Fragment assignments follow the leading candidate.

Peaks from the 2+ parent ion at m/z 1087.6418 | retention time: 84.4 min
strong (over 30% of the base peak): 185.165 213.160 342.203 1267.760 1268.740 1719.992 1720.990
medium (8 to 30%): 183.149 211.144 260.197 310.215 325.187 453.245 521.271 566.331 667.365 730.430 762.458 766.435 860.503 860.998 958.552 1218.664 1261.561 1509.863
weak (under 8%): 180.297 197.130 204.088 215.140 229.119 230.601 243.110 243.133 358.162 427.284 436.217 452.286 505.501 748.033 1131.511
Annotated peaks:
183.15,internal-IP-CO
185.17,a2
211.14,internal-IP
213.16,b2
215.14,internal-EI-CO
229.12,internal-VE
243.11,internal-NQ
243.13,internal-EI
260.20,y2
310.22,internal-PLV
325.19,internal-PLN
342.20,b3
358.16,internal-VEE
453.25,internal-PLNQ
667.37,internal-PLVVEE
730.43,y6
860.50,y15^2
861.00,y15^2 M+1
958.55,y8
1267.76,y11
1509.86,y13
1719.99,y15
1720.99,y15 M+1
Candidate: IVEIPLNQPLVVEEVIELK, 0.90
PTMs: none
Chemical formula: C101H172N22O30
Precursor mass error: +3.7 ppm
Backbone bonds with an ion: 8 of 18
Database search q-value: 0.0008
Neutral mass: 2173.269 Da
Order not fixed by the main ion series: I1-V2, P5-L6, N7-Q8, P9-V11, V12-E13, E14-E17, L18-K19

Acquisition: Protease: trypsin. The fragments were produced by HCD.